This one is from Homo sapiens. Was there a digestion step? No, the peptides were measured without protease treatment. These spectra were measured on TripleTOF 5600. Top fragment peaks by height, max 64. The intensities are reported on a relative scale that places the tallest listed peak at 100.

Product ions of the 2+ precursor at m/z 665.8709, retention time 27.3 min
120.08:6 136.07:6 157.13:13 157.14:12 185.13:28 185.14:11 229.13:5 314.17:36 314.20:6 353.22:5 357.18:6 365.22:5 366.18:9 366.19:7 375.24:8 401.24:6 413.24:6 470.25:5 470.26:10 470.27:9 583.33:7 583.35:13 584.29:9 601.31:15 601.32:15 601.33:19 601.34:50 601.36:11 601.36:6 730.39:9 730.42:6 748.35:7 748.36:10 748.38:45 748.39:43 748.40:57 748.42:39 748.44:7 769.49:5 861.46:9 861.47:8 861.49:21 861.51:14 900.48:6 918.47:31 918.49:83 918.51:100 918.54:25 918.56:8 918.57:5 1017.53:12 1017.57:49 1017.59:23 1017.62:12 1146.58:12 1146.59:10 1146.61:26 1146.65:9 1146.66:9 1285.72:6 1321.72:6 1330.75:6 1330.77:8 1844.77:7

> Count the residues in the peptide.
The peptide has 12 residues.

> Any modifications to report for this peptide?
The answer is no.

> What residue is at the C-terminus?
Serine [S].

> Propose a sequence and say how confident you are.
1. AIEVGIFPERIS	99%

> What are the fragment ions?
157.13 -> a2, 185.13 -> b2, 314.17 -> b3, 366.19 -> y6-NH3++, 375.24 -> y3, 413.24 -> b4, 470.26 -> b5, 583.35 -> b6, 601.33 -> y5, 730.39 -> y6-H2O, 730.42 -> b7, 748.40 -> y6, 861.49 -> y7, 900.48 -> y8-H2O, 918.51 -> y8, 1017.57 -> y9, 1146.61 -> y10

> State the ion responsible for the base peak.
The signal at m/z 918.51 is annotated y8: the last 8 residues (GIFPERIS), charge 1+.